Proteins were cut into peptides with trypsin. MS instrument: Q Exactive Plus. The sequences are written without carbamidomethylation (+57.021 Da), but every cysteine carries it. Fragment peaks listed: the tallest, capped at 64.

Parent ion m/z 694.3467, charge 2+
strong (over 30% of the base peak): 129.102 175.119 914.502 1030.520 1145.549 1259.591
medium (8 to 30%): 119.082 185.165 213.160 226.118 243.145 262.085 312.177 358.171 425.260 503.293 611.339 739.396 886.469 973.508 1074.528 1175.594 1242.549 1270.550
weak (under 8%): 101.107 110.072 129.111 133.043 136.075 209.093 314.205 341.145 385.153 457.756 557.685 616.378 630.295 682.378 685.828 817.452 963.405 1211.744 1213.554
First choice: KNDGSFGAWLHR [0.99]
Monoisotopic mass: 1386.6793 Da; Precursor error: -0.3 ppm; Explained intensity: 50%; Backbone bonds with an ion: 11 of 11; Observed mass: 1386.679 Da; Order not shown by the fragments: none
Matched peaks: 175.119: y1 | 312.177: y2 | 425.260: y3 | 611.339: y4 | 682.378: y5 | 739.396: y6 | 886.469: y7 | 973.508: y8 | 1030.520: y9 | 1145.549: y10 | 1259.591: y11 | 630.295: y11++ | 243.145: b2 | 358.171: b3 | 1242.549: y11-NH3 | 226.118: b2-NH3 | 341.145: b3-NH3 | 101.107: a1 | 685.828: parent-NH3++ | 110.072: imm H